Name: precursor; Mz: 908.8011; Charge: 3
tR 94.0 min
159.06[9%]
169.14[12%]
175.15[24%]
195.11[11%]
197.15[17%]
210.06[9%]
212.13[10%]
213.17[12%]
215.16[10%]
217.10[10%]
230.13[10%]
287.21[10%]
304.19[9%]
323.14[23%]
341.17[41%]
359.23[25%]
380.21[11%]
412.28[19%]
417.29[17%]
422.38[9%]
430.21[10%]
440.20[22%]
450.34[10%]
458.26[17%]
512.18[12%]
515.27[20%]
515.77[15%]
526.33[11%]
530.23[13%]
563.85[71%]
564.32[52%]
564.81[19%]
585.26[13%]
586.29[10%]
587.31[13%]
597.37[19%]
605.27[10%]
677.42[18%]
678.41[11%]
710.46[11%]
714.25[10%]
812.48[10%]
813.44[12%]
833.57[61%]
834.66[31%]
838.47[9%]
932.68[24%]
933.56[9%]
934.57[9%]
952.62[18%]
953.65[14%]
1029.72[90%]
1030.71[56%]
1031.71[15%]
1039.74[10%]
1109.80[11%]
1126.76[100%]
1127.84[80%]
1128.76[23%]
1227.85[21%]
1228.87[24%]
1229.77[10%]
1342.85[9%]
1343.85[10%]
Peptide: ETQVFYSITGQGADTPPVGVFIIER
Confidence: 99%
PTMs: none
Calculated monoisotopic mass: 2723.3806 Da
Intensity explained: 57%
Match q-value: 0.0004
Measured neutral mass: 2723.381 Da
Residues the ladder does not order: E1-Q3, F5-A13, G19-V20, F21-I22
Assigned peaks: 175.15 y1; 304.19 y2; 417.29 y3; 677.42 y5; 833.57 y7; 932.68 y8; 1029.72 y9; 1126.76 y10; 1227.85 y11; 1342.85 y12; 359.23 b3; 458.26 b4; 287.21 y2-NH3; 213.17 b2-H2O; 341.17 b3-H2O; 440.20 b4-H2O; 587.31 b5-H2O; 838.47 b7-NH3; 563.85 y10++ or b10++; 834.66 y7 iso1; 933.56 y8 iso1; 1030.71 y9 iso1; 1127.84 y10 iso1

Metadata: Protein digestion was performed with trypsin. Fragmentation = HCD. Fragment tolerance: 0.5 m/z.